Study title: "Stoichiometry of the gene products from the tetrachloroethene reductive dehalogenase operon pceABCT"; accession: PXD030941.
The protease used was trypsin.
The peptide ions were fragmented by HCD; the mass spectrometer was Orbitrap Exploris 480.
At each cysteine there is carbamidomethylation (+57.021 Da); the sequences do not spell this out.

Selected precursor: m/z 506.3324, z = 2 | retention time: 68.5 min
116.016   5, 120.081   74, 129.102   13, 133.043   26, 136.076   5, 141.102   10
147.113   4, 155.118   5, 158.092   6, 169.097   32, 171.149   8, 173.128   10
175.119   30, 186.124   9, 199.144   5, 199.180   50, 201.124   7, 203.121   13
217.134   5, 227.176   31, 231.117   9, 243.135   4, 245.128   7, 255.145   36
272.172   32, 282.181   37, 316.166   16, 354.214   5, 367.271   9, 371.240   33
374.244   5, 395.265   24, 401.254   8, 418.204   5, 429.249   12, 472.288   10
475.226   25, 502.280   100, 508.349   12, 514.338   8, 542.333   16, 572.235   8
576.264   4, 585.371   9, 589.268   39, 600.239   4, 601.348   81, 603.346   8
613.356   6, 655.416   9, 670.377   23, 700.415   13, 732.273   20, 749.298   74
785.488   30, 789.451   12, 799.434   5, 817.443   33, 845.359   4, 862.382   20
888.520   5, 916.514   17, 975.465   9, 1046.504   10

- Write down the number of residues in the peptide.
  The peptide is 9 residues long.

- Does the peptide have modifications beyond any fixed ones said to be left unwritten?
  No, none to report.

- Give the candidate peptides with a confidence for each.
  LISLLSIPR
ID confidence: 98%

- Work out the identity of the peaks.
    158.092 y_1-NH3
  175.119 y_1
  199.180 a_2
  227.176 b_2
  255.145 y_2-NH3
  272.172 y_2
  472.288 y_4
  585.371 y_5
  785.488 y_7
Another precursor seems to contribute: ILFPALICNGNER [z=3] - b_3 374.244, y_3 418.204, y_4 475.226, b_5 542.333, y_5 589.268, b_6 655.416, y_6 749.298, y_7 862.382, y_8 975.465, y_9 1046.504